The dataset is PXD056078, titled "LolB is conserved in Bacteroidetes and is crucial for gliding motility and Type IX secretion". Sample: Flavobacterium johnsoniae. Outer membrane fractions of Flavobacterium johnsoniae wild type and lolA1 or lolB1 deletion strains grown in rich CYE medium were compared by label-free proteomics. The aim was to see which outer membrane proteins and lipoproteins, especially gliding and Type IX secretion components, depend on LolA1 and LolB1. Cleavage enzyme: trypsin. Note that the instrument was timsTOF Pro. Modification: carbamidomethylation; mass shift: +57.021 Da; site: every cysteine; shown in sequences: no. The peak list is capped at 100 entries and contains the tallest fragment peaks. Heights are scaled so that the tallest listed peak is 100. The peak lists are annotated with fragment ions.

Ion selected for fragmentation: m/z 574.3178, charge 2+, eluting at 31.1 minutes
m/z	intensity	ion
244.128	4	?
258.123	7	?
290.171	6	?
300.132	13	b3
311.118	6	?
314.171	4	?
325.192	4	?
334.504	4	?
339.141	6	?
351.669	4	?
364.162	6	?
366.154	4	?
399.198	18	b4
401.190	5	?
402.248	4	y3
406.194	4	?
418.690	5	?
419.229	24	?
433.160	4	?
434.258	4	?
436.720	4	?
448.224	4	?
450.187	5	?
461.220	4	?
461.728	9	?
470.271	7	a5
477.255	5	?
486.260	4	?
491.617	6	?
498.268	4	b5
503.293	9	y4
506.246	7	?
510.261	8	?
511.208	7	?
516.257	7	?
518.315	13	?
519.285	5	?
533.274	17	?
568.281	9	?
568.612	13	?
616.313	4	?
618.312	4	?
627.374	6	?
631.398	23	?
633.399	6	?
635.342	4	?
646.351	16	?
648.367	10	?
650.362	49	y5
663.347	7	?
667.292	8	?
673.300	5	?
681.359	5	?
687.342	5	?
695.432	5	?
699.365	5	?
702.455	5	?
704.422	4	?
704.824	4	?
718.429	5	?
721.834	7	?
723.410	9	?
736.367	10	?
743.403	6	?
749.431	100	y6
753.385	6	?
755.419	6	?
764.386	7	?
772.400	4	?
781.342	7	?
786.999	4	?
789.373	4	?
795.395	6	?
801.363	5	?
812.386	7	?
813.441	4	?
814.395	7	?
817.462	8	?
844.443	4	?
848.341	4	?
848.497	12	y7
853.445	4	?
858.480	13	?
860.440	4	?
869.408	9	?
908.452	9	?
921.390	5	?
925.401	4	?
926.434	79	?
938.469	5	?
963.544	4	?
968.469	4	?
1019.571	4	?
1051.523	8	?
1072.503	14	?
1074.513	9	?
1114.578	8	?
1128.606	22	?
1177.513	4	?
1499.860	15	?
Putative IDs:
#1 ANNVVFTINR 99%
Mods: none
Formula: C50H82N16O15
Theoretical neutral mass: 1146.6146 Da
Intensity explained: 24%
Bonds covered: 5 of 9
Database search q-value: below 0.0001
Protein: Glutamate-1-semialdehyde 2,1-aminomutase (hemL, A5FIM3)
Location: 344-353
Taxon: Flavobacterium johnsoniae
Order not fixed by the main ion series: A1-N3, I8-R10